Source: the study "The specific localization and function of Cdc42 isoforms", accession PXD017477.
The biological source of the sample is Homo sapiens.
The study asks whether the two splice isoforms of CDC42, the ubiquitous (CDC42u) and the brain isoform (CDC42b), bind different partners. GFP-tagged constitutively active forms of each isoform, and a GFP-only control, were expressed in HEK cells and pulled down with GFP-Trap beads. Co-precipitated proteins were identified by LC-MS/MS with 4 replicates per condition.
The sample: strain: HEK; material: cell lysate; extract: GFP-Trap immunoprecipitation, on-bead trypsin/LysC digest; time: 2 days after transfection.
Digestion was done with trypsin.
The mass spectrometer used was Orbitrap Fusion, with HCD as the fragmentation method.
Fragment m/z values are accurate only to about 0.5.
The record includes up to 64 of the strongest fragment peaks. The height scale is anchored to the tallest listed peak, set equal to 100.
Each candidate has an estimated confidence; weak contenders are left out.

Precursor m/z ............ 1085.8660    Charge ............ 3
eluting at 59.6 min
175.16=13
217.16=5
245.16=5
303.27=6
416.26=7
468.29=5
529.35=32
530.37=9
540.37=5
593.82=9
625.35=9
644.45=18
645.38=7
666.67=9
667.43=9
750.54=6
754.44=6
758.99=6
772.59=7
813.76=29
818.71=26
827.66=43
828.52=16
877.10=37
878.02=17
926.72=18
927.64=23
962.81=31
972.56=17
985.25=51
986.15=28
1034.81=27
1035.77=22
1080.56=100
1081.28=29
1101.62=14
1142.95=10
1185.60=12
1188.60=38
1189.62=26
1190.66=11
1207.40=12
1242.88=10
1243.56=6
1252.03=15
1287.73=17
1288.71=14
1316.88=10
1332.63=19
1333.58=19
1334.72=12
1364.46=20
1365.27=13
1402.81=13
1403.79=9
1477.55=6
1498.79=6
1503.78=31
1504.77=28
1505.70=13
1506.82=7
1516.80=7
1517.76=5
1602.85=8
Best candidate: IMNHEERFQFPSHVTDVSEEAKDLIQR
Probability correct: 99%
Matched intensity: 63%; Bond coverage: 20 of 26; Organism: Homo sapiens
Fragment annotation: 175.16 -> y1; 303.27 -> y2; 416.26 -> y3; 529.35 -> y4; 644.45 -> y5; 772.59 -> y6; 972.56 -> y8; 1101.62 -> y9; 1188.60 -> y10; 1287.73 -> y11; 1402.81 -> y12; 1503.78 -> y13; 1602.85 -> y14; 962.81 -> y17^2; 1252.03 -> y21^2; 245.16 -> b2; 625.35 -> b5; 1185.60 -> b9; 1332.63 -> b10; 1516.80 -> b12; 758.99 -> b12^2; 827.66 -> b13^2; 877.10 -> b14^2; 927.64 -> b15^2; 1034.81 -> b17^2; 1142.95 -> b19^2; 1207.40 -> b20^2; 1364.46 -> b23^2; 1477.55 -> b25^2; 1498.79 -> b12-H2O; 217.16 -> a2; 468.29 -> a4; 985.25 -> b16^2 or b25^3; 1242.88 -> b21^2 or y21-H2O^2; 530.37 -> y4+i; 645.38 -> y5+i; 1189.62 -> y10+i; 1288.71 -> y11+i; 1333.58 -> b10+i; 1403.79 -> y12+i; 1504.77 -> y13+i; 1517.76 -> b12+i